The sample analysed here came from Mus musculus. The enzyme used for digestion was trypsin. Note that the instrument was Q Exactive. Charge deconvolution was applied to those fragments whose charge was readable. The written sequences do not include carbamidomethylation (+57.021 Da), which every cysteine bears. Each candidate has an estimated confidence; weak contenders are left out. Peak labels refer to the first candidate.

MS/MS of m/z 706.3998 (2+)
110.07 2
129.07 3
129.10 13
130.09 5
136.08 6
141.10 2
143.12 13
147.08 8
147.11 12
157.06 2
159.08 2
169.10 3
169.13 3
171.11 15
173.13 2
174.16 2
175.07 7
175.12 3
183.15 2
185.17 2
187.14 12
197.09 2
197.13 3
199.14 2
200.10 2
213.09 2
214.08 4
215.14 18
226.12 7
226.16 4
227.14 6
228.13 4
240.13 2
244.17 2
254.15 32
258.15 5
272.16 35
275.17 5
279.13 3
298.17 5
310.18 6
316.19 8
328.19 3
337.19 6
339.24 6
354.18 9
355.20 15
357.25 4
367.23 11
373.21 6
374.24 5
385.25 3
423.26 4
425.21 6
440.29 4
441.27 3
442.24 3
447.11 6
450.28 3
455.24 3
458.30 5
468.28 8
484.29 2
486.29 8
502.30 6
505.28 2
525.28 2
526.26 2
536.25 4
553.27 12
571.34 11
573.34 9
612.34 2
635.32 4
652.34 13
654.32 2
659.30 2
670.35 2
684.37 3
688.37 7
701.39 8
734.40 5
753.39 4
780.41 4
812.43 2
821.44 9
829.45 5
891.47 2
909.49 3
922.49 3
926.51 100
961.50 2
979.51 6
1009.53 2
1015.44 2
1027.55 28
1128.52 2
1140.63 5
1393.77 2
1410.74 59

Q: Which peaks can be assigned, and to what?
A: 147.11 (y1 +K), 275.17 (y2 +Q), 374.24 (y3 +V), 502.30 (y4 +Q), 573.34 (y5 +A), 701.39 (y6 +Q), 829.45 (y7 +Q), 926.51 (y8 +P), 1027.55 (y9 +T), 1140.63 (y10 +L), 171.11 (b2 +GL), 272.16 (b3 +T), 385.25 (b4 +L), 486.29 (b5 +T), 129.10 (y1-H2O), 130.09 (y1-NH3), 258.15 (y2-NH3), 484.29 (y4-H2O), 684.37 (y6-NH3), 812.43 (y7-NH3), 909.49 (y8-NH3), 505.28 (y9-H2O^2), 612.34 (y11-H2O^2), 254.15 (b3-H2O), 367.23 (b4-H2O), 468.28 (b5-H2O), 143.12 (a2), 244.17 (a3), 357.25 (a4), 458.30 (a5), 187.14 (internal-LT-CO), 197.13 (internal-LT-H2O), 200.10 (internal-QA), 215.14 (internal-LT), 226.12 (internal-PQ), 228.13 (internal-QV), 298.17 (internal-TLT-H2O), 316.19 (internal-TLT), 354.18 (internal-PQQ), 425.21 (internal-PQQA), 553.27 (internal-PQQAQ), 652.34 (internal-PQQAQV)

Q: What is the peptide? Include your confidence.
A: GLTLTPQQAQVQK - very strong

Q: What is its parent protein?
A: Protein FAM186A (FAM186A, Q9D9R9), residues 968 to 980.